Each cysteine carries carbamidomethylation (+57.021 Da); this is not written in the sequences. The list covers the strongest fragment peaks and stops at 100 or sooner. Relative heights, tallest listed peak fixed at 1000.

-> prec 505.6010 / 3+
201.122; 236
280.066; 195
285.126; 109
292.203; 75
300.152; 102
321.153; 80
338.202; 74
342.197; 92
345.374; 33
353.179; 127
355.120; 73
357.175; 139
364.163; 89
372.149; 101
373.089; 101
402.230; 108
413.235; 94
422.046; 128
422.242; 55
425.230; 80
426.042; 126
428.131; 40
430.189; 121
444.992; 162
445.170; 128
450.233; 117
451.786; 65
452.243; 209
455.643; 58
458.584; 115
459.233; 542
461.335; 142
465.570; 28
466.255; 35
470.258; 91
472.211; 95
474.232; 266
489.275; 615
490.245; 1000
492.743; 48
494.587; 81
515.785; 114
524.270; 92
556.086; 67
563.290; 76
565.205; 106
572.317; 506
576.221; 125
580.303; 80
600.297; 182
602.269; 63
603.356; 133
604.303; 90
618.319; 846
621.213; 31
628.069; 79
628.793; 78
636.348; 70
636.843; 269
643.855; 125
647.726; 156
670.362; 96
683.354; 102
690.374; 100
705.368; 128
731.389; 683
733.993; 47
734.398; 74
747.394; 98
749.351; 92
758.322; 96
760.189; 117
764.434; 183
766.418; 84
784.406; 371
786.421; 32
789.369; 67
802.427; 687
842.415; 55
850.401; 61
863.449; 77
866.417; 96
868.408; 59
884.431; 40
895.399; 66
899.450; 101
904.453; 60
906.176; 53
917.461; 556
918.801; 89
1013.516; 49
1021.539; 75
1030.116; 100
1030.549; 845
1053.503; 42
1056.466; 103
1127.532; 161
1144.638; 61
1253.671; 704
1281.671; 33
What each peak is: y4+ (489.28), y5+ (618.32), y6+ (731.39), y7+ (802.43), y8+ (917.46), y8++ (459.23), y9+ (1030.55), y9++ (515.79), y10++ (572.32), y11++ (636.35), b3+ (372.15), y5-H2O+ (600.30), y8-H2O+ (899.45), y8-H2O++ (450.23), y9-NH3+ (1013.52), y11-H2O+ (1253.67), b3-NH3+ (355.12), b5-H2O+ (580.30), int. IDA (300.15), int. IIDA (413.24), int. QIID (470.26), int. EGER (472.21)
Peptide call: DQQIIDAIEGERK (0.99)
Chemical formula: C63H107N19O24
Cleavages seen: 8 of 12
Measured neutral mass: 1513.781 Da

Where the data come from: Digestion of the proteins employed trypsin. Which instrument? timsTOF Pro.